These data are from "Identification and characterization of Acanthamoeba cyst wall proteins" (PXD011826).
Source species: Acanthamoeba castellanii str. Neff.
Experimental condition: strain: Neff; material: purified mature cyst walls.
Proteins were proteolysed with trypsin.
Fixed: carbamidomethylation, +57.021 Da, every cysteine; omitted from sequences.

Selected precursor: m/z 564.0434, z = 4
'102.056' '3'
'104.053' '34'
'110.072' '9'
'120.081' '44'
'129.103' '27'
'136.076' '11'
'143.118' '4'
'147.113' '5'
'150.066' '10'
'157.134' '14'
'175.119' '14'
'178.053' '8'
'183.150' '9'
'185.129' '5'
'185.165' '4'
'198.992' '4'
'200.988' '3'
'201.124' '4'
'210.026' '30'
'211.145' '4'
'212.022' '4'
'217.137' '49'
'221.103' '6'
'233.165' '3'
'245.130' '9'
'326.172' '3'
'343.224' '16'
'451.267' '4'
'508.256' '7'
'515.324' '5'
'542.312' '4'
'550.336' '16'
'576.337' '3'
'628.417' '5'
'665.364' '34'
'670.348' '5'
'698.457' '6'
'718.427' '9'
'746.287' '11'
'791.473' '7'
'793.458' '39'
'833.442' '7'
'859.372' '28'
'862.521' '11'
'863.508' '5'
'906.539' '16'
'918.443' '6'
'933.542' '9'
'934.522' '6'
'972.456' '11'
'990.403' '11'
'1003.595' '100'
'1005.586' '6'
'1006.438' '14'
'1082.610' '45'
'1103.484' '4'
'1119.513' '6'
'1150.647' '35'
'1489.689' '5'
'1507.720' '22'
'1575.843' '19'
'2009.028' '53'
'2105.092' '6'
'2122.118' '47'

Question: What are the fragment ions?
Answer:
ion	m/z
y_1+	175.119
y_3+	451.267
y_4+	550.336
y_5+	665.364
y_6+	793.458
y_7+	906.539
y_8+	1003.595
y_16+	2009.028
y_16+++	670.348
y_17+	2122.118
b_2+	245.130
b_8+	990.403
b_9+	1103.484
y_17-NH3+	2105.092
a_2+	217.137
int(PL-CO)	183.150
int(PL)	211.145
E immonium	102.056
M immonium	104.053
F immonium	120.081
Y immonium	136.076

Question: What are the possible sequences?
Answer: MIERECNGIFPLKDVYIR
Assignment confidence: 99%